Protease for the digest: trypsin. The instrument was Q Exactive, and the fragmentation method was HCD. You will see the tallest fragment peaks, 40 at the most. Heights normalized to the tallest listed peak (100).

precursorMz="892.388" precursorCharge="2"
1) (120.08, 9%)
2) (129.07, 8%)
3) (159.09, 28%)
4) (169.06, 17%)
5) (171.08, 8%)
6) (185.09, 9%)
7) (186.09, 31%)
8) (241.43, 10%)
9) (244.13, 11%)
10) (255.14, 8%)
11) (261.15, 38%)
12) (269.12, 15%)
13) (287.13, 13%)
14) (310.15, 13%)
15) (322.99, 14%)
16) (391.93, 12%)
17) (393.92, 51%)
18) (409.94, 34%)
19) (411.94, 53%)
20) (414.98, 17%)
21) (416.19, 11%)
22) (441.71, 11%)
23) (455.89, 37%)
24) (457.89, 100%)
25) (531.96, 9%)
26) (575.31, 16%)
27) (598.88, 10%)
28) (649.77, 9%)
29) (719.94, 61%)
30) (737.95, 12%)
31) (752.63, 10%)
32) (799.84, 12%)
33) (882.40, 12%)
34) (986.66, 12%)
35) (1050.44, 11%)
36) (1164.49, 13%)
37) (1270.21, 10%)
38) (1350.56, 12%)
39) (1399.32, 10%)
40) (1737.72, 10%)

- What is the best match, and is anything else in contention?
  GQTFWNC[+57.0215]DAETNVNK
Posterior probability: 99%

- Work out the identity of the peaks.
  120.08 immonium F | 159.09 immonium W | 169.06 b2-NH3+ | 186.09 b2+ | 244.13 y2-NH3+ | 261.15 y2+ | 269.12 b3-H2O+ | 287.13 b3+ | 416.19 b4-H2O+ | 575.31 y5+ | 799.84 y13++ | 1050.44 y9+ | 1164.49 y10+ | 1350.56 y11+

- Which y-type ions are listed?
  y2, y5, y9, y10, y11 and y13.